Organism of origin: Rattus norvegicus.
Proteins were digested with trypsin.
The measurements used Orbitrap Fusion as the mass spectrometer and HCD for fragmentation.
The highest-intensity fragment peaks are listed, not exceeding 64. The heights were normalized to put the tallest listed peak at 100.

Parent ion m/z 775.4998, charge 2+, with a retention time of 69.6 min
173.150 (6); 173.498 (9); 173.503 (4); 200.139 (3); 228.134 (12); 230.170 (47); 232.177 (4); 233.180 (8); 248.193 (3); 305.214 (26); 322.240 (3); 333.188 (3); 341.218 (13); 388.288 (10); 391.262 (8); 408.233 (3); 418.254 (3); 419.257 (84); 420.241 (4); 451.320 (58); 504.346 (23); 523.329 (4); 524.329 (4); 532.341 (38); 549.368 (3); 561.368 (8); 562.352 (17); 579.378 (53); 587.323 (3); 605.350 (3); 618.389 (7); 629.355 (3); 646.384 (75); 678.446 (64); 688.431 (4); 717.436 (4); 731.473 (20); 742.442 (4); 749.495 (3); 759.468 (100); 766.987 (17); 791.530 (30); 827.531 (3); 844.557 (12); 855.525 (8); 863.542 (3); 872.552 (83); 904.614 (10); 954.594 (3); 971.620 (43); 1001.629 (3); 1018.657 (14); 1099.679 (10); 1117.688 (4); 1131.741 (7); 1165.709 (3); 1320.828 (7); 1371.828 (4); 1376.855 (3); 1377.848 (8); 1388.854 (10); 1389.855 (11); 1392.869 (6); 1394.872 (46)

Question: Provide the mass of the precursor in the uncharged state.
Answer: 1548.985 Da. Working: subtract the proton mass 1.00728 from the m/z, then multiply by 2.

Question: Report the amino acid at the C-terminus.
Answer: It is lysine (K).

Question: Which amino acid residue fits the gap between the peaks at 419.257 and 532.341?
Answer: They sit 113.084 apart, and that matches leucine or isoleucine (L/I) (residue mass 113.084).

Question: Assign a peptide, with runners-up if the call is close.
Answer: [+304.2071]-NINLIVQK[+304.2071]
Estimated probability: 0.99
Other possibilities: none close

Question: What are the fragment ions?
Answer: 200.139 [internal IN-CO]; 228.134 [internal IN]; 305.214 [intact tag]; 341.218 [internal INL]; 391.262 [a1]; 419.257 [b1]; 451.320 [y1]; 504.346 [a2]; 532.341 [b2]; 561.368 [y2-H2O]; 562.352 [y2-NH3]; 579.378 [y2]; 618.389 [a3]; 629.355 [b3-NH3]; 646.384 [b3]; 678.446 [y3]; 731.473 [a4]; 742.442 [b4-NH3]; 759.468 [b4]; 766.987 [prec-NH3^2+]; 791.530 [y4]; 844.557 [a5]; 855.525 [b5-NH3]; 872.552 [b5]; 904.614 [y5]; 954.594 [b6-NH3]; 971.620 [b6]; 1001.629 [y6-NH3]; 1018.657 [y6]; 1099.679 [b7]; 1131.741 [y7]

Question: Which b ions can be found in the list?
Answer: b1, b2, b3, b4, b5, b6 and b7.

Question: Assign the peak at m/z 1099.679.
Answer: At m/z 1099.679 the ion is b7, which denotes the first 7 residues (NINLIVQ), charge 1+.

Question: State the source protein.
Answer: AP-1 complex subunit beta-1 (Ap1b1, P52303), residues 305 to 312; number of other genes with the same peptide: 1.